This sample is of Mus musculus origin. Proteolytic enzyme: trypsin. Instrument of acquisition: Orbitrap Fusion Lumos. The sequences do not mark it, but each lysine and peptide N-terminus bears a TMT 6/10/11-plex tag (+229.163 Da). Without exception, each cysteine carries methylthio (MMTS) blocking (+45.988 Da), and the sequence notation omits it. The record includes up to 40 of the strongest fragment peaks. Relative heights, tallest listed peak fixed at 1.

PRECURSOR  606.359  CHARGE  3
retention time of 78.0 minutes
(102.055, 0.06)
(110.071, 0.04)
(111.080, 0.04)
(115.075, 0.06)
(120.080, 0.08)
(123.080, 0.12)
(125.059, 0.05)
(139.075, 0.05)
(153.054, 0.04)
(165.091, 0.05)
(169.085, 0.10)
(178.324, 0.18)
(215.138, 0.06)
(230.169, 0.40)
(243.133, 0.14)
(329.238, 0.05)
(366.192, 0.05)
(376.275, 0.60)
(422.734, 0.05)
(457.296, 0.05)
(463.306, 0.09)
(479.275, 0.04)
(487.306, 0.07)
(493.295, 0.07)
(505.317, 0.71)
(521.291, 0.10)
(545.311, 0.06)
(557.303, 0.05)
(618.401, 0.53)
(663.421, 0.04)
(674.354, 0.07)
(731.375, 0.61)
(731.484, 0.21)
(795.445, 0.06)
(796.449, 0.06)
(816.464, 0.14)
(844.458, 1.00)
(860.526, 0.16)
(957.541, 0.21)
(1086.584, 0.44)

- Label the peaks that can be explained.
  * 376.275 = y1 +K
* 505.317 = y2 +E
* 618.401 = y3 +L
* 731.484 = y4 +I
* 860.526 = y5 +E
* 487.306 = y6^2 +I
* 329.238 = b1 +V
* 545.311 = b3 +SE
* 674.354 = b4 +Q[Deamidated]
* 731.375 = b5 +G
* 844.458 = b6 +L
* 957.541 = b7 +I
* 1086.584 = b8 +E
* 816.464 = a6
* 215.138 = int(IE-CO)
* 243.133 = int(IE)
* 102.055 = imm(E)
* 230.169 = cleaved tag

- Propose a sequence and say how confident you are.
  VSEQ[Deamidated]GLIEILEK
Certainty: high